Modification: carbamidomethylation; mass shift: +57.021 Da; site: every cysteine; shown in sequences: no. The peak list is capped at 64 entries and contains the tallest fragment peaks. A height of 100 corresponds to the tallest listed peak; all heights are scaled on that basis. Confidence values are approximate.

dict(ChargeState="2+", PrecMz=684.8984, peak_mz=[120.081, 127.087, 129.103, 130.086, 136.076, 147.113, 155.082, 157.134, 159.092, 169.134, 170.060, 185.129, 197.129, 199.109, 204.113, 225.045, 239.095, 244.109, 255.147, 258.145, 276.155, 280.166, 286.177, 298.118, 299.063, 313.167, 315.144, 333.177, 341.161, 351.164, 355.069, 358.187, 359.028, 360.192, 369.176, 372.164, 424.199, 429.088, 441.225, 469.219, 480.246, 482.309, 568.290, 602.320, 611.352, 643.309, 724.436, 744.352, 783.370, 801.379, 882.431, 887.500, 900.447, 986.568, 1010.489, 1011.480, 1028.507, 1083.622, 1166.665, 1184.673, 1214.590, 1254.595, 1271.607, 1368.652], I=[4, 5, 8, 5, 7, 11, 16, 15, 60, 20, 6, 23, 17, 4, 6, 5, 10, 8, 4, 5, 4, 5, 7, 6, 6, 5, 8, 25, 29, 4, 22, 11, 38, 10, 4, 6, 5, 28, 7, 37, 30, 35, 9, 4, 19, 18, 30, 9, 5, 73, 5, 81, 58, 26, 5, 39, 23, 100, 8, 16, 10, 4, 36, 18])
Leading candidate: ALTPVYLEPLPR 99%
Modified residues: none
Theoretical neutral mass: 1367.7813 Da
Mass error: +0.7 ppm
Backbone bonds with an ion: 6 of 11
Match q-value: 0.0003
From protein: Nonsense-mediated mRNA decay factor SMG8 (LOC113493428, A0A7E5VFZ6)
Species: Trichoplusia ni
Residues the ladder does not order: A1-L2, V5-Y6, P9-R12
Assigned peaks: immonium Y 136.076, a(2) 157.134, b(2) 185.129, y(2)-NH3 255.147, b(3) 286.177, internal-PVY 360.192, y(4) 482.309, internal-PVYLE 602.320, y(5) 611.352, y(6) 724.436, y(8) 986.568, y(9) 1083.622, y(10)-H2O 1166.665, y(10) 1184.673

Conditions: The study's record names Spodoptera frugiperda and Trichoplusia ni. Sample details: strain: High Five; material: cells; extract: tryptic peptides, high pH reversed-phase prefractionated; method: MaxQuant Andromeda peak list, HCD FTMS. enzyme=trypsin. Note that fragments of known charge are reported as if singly charged.